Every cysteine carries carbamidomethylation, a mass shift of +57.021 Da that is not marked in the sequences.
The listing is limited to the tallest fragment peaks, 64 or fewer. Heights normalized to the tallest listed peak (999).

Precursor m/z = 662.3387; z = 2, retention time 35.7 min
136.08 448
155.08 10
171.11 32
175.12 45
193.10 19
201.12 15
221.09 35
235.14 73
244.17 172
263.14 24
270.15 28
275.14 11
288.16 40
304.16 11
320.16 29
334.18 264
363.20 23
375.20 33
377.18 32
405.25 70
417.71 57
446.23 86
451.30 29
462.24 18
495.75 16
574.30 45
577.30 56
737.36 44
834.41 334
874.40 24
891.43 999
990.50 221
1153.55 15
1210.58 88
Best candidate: IGYVGPYQAAER
Probability: 99%
Mods: none
Molecular formula: C60H90N16O18
Theoretical neutral mass: 1322.6619 Da
Error: +0.7 ppm
Backbone bonds with an ion: 11 of 11
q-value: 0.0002
Protein: Uncharacterized protein (SMACR_02584, A0A8S8ZY91)
Taxon: Sordaria macrospora
Observed mass: 1322.663 Da
Peptide ends: one end was not made by the enzyme
Order not fixed by the main ion series: none
Ion assignments:
136.08 448 immonium Y
155.08 10 internal GP
171.11 32 b2
175.12 45 y1
193.10 19 internal GY-CO
201.12 15 ?
221.09 35 internal GY
235.14 73 internal YV-CO
244.17 172 ?
263.14 24 internal YV
270.15 28 ?
275.14 11 ?
288.16 40 ?
304.16 11 y2
320.16 29 internal GYV
334.18 264 b3
363.20 23 ?
375.20 33 y3
377.18 32 internal GYVG
405.25 70 ?
417.71 57 y7++
446.23 86 y4
451.30 29 ?
462.24 18 ?
495.75 16 y9++
574.30 45 y5
577.30 56 ?
737.36 44 y6
834.41 334 y7
874.40 24 y8-NH3
891.43 999 y8
990.50 221 y9
1153.55 15 y10
1210.58 88 y11

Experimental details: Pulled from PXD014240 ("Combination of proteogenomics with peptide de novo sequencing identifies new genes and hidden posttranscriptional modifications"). The sample was taken from Sordaria macrospora. Conditions of this sample: strain: R19027 (wild type); genotype: wild type; genome: PRJNA391581; material: mycelium; time: 7 days; medium: BMM liquid medium; method: trypsin digestion, pH 8. Digestion enzyme: trypsin.